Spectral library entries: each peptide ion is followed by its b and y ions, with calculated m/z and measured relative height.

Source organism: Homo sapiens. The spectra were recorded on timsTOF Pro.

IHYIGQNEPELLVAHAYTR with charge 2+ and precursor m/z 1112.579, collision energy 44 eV
527.298 51 b4
584.319 100 b5
817.432 65 y7
826.421 37 b7
955.463 83 b8
1181.559 14 b10
1269.695 18 y11
1407.727 55 b12
1506.795 62 b13

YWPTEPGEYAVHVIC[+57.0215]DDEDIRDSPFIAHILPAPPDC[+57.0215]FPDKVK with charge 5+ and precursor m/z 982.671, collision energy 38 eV
350.150 71 b2
601.797 100 y10^2
677.293 63 b5
685.842 78 y12^2
893.455 28 y7
902.974 54 y16^2
1202.587 69 y10
1370.677 37 y12

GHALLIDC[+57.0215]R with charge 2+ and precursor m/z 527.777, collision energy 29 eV
266.125 50 b3
335.150 39 y2
379.209 16 b4
450.177 29 y3
492.293 19 b5
563.261 14 y4
605.377 12 b6
676.345 56 y5
720.404 5 b7
789.429 49 y6
860.466 100 y7

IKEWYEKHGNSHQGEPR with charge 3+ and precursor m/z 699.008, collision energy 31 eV
242.186 100 b2
458.236 93 y4
557.308 22 b4
643.320 64 b10^2
723.353 51 y6
862.898 93 y14^2
927.419 82 y15^2

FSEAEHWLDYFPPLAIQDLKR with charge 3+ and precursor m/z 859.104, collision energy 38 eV
527.324 47 y9^2
558.243 68 b9^2
575.851 100 y10^2
649.385 38 y11^2
659.383 30 y5
701.289 10 b6
713.309 29 b11^2
843.505 61 y7
956.589 74 y8
1000.452 19 b8
1006.541 11 y16^2
1053.641 64 y9
1150.694 24 y10
1278.543 30 b10
1425.611 35 b11
1522.664 8 b12